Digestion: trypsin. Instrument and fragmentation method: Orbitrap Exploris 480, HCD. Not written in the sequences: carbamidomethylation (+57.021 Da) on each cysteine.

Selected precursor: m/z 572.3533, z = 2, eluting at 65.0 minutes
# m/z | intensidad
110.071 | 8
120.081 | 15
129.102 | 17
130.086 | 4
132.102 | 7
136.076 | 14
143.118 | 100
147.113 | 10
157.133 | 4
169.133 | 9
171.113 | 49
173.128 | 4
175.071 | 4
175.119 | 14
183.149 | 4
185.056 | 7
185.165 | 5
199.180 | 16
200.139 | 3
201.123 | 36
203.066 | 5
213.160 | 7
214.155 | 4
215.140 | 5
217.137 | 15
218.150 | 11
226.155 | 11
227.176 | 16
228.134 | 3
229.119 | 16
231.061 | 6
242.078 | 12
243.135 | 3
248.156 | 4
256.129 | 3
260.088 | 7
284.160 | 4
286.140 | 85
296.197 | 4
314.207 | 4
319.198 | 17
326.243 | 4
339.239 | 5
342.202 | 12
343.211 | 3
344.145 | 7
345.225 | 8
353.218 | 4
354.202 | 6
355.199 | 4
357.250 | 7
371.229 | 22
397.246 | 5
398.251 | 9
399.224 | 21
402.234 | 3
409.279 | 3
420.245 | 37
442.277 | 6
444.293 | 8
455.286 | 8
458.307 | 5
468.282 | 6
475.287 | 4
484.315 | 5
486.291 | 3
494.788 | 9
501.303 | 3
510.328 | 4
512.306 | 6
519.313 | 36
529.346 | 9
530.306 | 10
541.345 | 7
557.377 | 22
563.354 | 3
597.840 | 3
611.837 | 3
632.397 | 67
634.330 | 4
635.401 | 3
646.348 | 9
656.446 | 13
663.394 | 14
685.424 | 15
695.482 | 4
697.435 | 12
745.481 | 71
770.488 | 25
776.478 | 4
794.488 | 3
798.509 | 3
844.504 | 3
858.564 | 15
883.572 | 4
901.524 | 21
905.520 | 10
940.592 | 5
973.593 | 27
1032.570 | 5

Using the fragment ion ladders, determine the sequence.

Neutral precursor mass: 1142.692 Da, from m/z 572.3533 at charge 2+.

We read the y series from the C-terminus, starting from water plus a proton (19.018):
y1 147.113: +128.095 = K
y2 218.150: +71.037 = A
y3 319.198: +101.048 = T
y4 420.245: +101.047 = T
y5 519.313: +99.068 = V
y6 632.397: +113.084 = L/I
y7 745.481: +113.084 = L/I
y8 858.564: +113.083 = L/I
y9 973.593: +115.029 = D
Step from the last y ion to MH+: 170.11 = maybe A + V, or G + L/I; order not shown

b-ion series, N-terminus onward, starting at 1.007 (a proton):
b2 171.113: +170.106 = maybe A + V, or G + L/I; order not shown
b3 286.140: +115.027 = D
b4 399.224: +113.084 = L/I
b5 512.306: +113.082 = L/I

From these steps alone: [170.106]DLLLVTTAK. I and L are not distinguished.

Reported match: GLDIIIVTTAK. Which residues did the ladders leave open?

GL weighs 170.106, for the gap of 170.106.
Total: 1142.691 Da calculated, 1142.692 Da from the precursor.

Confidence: firm
Fragment matches: 129.10 y1-H2O; 130.09 y1-NH3; 143.12 a2; 147.11 y1; 171.11 b2; 185.17 int(IV-CO); 199.18 int(II-CO); 200.14 y2-H2O; 201.12 y2-NH3; 213.16 int(IV); 218.15 y2; 227.18 int(II); 229.12 int(LD); 286.14 b3; 296.20 int(IVT-H2O); 314.21 int(IVT); 319.20 y3; 326.24 int(IIV); 342.20 int(LDI); 371.23 a4; 399.22 b4; 402.23 y4-H2O; 420.25 y4; 455.29 int(LDII); 484.32 a5; 501.30 y5-H2O; 512.31 b5; 519.31 y5; 632.40 y6; 745.48 y7; 858.56 y8; 973.59 y9